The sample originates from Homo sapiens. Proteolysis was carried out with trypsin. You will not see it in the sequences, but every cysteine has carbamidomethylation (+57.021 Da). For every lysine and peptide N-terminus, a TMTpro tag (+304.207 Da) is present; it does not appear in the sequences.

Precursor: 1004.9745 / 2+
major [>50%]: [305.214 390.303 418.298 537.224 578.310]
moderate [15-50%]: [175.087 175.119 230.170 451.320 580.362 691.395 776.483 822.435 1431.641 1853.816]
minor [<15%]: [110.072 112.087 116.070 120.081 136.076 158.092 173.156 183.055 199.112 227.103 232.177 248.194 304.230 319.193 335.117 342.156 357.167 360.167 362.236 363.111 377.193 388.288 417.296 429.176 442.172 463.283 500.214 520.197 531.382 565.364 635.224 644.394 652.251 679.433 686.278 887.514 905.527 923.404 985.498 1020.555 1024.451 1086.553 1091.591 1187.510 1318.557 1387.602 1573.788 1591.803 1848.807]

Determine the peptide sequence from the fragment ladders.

With a charge of 2+, the precursor at m/z 1004.9745 amounts to 2007.934 Da as a neutral molecule.

Starting from water plus a proton (19.018), the y series reads from the C-terminus:
y1 175.119: +156.101 = R
y(n) 377.193: +202.074 = a gap that could be A + M, or D + S
y(n) 537.224: +160.031 = C(+57.02)
y(n) 652.251: +115.027 = D
y(n) 923.404: +271.153 = a gap (residues unknown)
y(n) 1024.451: +101.047 = T
y(n) 1187.510: +163.059 = Y
y(n) 1318.557: +131.047 = M
y(n) 1431.641: +113.084 = L/I
From the last y ion up to MH+: 577.30 = a gap that could be S + W, after taking off the terminal +304.21

b fragments, read from the N-terminus, starting with one proton (1.007):
b1 362.236: +361.229 = G with the terminal +304.21
b2 463.283: +101.047 = T
b3 578.310: +115.027 = D
b4 691.395: +113.085 = L/I
b5 822.435: +131.040 = M
b6 985.498: +163.063 = Y
b7 1086.553: +101.055 = T

Together the steps give GTDLMYT{271.153}DC{202.074}R, with each open stretch written as its mass. Leu and Ile weigh the same, so both are written L.

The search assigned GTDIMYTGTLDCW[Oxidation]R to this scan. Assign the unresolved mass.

271.153 Da is GTL, whose residues add up to 271.153.
202.074 Da is W[Oxidation], whose residues add up to 202.074.
Peptide mass: 2007.935 Da (calculated).

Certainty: 0.90
Assigned peaks:
* 112.087 = R-NH3 immonium
* 136.076 = Y immonium
* 158.092 = y1-NH3
* 175.119 = y1
* 305.214 = tag ion
* 360.167 = y2-NH3
* 362.236 = b1
* 377.193 = y2
* 463.283 = b2
* 520.197 = y3-NH3
* 537.224 = y3
* 578.310 = b3
* 635.224 = y4-NH3
* 652.251 = y4
* 691.395 = b4
* 822.435 = b5
* 923.404 = y7
* 985.498 = b6
* 1024.451 = y8
* 1086.553 = b7
* 1187.510 = y9
* 1318.557 = y10
* 1431.641 = y11